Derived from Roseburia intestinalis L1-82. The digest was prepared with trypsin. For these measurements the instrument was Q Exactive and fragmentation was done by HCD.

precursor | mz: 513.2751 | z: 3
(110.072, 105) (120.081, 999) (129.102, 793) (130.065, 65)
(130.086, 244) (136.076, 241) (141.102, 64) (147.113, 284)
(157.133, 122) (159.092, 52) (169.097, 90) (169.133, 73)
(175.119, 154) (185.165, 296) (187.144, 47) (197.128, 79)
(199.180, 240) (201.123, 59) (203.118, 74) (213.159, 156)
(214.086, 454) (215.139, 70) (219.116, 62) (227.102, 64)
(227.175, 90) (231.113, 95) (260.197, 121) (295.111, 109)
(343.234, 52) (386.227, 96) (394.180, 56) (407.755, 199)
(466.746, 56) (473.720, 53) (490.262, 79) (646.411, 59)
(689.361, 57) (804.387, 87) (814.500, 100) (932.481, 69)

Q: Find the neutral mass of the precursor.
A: In daltons, 1536.803, from (m/z − 1.00728) × 3.

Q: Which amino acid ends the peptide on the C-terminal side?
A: Lysine [K].

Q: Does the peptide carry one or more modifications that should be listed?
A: Yes, the following: oxidation on M2.

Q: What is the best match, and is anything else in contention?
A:
- FM(+15.99)VLVKDWENIK (99%)

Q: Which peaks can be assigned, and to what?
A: 120.081 [imm. F], 129.102 [y1-H2O], 147.113 [y1], 130.086 [y1-NH3], 260.197 [y2], 295.111 [b2], 231.113 [b2-CH4SO], 804.387 [y6], 932.481 [y7], 689.361 [y5], 394.180 [b3], 466.746 [y7++], 159.092 [imm. W]

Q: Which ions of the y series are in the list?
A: y1, y2, y5, y6 and y7.

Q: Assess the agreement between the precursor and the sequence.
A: m/z calculated: 513.2743. Resulting error: +1.6 ppm.

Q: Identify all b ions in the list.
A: b2 and b3.